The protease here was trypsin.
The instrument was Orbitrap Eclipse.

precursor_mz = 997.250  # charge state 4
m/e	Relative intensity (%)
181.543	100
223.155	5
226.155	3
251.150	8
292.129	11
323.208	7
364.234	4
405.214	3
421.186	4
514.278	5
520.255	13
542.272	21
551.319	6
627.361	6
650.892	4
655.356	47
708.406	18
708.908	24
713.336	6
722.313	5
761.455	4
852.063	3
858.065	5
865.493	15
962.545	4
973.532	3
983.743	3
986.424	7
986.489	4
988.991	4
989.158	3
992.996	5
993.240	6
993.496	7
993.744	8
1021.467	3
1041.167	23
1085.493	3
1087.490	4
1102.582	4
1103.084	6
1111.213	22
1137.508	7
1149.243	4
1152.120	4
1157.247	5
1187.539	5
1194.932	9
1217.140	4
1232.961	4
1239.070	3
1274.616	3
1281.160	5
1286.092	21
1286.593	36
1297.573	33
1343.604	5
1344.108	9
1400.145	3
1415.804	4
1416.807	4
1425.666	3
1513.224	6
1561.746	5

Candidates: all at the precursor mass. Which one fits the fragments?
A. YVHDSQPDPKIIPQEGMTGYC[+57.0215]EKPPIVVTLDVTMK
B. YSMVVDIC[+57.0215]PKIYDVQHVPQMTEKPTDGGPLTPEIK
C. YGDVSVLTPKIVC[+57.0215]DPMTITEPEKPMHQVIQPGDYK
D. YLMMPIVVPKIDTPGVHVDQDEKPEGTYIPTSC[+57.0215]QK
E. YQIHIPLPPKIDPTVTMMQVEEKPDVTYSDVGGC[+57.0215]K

E
b and y ion matches: 0 for A, 0 for B, 1 for C, 0 for D and 27 for E.

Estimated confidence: confident
Identified fragments: 223.155 = internal-IH-CO, 226.155 = internal-PK, 251.150 = internal-IH, 292.129 = b2, 323.208 = internal-PPK, 364.234 = internal-IHI, 405.214 = b3, 421.186 = y4, 514.278 = a4, 520.255 = y5, 542.272 = b4, 551.319 = internal-PPKID, 627.361 = a5, 650.892 = b11++, 655.356 = b5, 708.406 = b12++, 708.908 = b12++ isotope, 713.336 = y13++, 722.313 = y7, 865.493 = b7, 962.545 = b8, 986.424 = y9, 992.996 = prec-NH3++++, 993.240 = prec-NH3++++ isotope, 993.496 = prec-NH3++++ 2nd isotope, 993.744 = prec-NH3++++ 3rd isotope, 1021.467 = y18++, 1041.167 = y28+++, 1085.493 = y10, 1102.582 = b19++, 1103.084 = b19++ isotope, 1111.213 = y30+++, 1137.508 = y20++, 1152.120 = b20++, 1281.160 = b22++, 1286.092 = y23++, 1286.593 = y23++ isotope, 1297.573 = y12, 1343.604 = y24++, 1344.108 = y24++ isotope, 1400.145 = y25++, 1415.804 = b12, 1416.807 = b12 isotope, 1425.666 = y13